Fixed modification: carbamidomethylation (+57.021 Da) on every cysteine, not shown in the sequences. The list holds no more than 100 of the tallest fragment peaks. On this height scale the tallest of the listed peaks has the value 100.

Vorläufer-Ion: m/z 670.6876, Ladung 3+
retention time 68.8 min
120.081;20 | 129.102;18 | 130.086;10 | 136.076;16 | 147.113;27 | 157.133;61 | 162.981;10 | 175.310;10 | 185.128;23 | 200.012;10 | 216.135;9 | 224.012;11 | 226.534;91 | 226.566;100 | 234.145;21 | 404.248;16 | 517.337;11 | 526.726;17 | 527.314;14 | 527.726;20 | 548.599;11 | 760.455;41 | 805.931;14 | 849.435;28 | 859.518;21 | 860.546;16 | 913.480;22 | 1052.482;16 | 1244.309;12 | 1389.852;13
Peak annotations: 129.102 [y1-H2O+], 130.086 [y1-NH3+], 147.113 [y1+], 157.133 [a2+], 185.128 [b2+], 216.135 [y2-H2O+], 234.145 [y2+], 404.248 [y4+], 517.337 [y5+], 760.455 [y8+], 805.931 [y17++], 849.435 [y18++], 859.518 [y9+], 913.480 [y19++], 1052.482 [b11+]
Peptide candidates:
1) ALQSGSVSGQDVVGSVIAVSK plus a sodium ion in place of a proton (+21.982 Da), site not determined (90%)
Source protein: Dihydroxyacetone kinase (FOMPIDRAFT_1023465, S8FHL0)
Measured neutral mass: 2009.041 Da

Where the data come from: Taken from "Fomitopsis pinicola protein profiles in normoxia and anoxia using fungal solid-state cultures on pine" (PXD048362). This sample is of Fomitopsis pinicola origin. Shotgun proteomics compared the brown-rot fungus Fomitopsis pinicola grown in solid-state culture on pine wood under normoxia (air) and anoxia (nitrogen). The aim was to characterise the molecular changes, including wood-degrading enzymes, induced by each atmosphere. Digestion: trypsin. Acquisition was done on Orbitrap Exploris 480.